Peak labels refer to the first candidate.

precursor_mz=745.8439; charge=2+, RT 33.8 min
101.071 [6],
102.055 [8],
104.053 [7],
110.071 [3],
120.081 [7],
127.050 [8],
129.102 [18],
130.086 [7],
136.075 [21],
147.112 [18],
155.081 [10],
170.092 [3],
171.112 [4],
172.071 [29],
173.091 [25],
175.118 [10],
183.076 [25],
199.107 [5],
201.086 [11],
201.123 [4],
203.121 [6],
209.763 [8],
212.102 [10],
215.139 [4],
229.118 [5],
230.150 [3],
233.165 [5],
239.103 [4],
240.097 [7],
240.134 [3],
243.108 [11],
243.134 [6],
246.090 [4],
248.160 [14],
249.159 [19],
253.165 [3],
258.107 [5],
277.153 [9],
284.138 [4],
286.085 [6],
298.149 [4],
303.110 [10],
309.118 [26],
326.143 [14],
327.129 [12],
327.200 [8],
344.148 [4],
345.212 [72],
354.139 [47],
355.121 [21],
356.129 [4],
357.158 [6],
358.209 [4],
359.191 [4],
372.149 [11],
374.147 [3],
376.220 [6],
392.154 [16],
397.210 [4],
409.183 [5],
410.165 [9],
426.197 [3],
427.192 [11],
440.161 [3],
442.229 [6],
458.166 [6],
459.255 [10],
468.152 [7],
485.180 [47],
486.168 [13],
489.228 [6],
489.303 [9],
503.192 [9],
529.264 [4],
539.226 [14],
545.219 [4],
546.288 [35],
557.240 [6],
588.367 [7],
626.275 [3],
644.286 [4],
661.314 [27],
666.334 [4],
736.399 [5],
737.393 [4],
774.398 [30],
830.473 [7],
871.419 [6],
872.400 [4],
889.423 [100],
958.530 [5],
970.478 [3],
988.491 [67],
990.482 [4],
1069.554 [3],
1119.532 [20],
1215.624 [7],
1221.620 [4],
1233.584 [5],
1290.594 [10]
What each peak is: a1 102.055, imm M 104.053, y1-H2O 129.102, y1-NH3 130.086, y1 147.112, PT-CO internal 171.112, GN internal 172.071, a2 173.091, b2-H2O 183.076, PT internal 199.107, b2 201.086, DL-CO internal 201.123, NP internal 212.102, DL internal 229.118, y2-H2O 230.150, b3-H2O 240.097, AGN internal 243.108, NM internal 246.090, y2 248.160, b3 258.107, GNM internal 303.110, y3-H2O 327.200, y3 345.212, b4-H2O 354.139, b4-NH3 355.121, b4 372.149, AGNM internal 374.147, y4-NH3 442.229, y4 459.255, b5-H2O 485.180, b5-NH3 486.168, b5 503.192, y5-NH3 529.264, y5 546.288, y6-NH3 644.286, y6 661.314, y7 774.398, y8-H2O 871.419, y8-NH3 872.400, y8 889.423, y9-H2O 970.478, y9 988.491, y10 1119.532, y11 1233.584, y12 1290.594
What it could be:
#1 EAGNMVDLDSNPTK, 99%
Modified residues: none
Monoisotopic mass: 1489.6719 Da
Intensity explained: 67%
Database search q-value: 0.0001
Precursor neutral mass: 1489.673 Da
Residues the ladder does not order: E1-A2

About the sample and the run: The digest was prepared with trypsin. Instrument of acquisition: Q Exactive HF.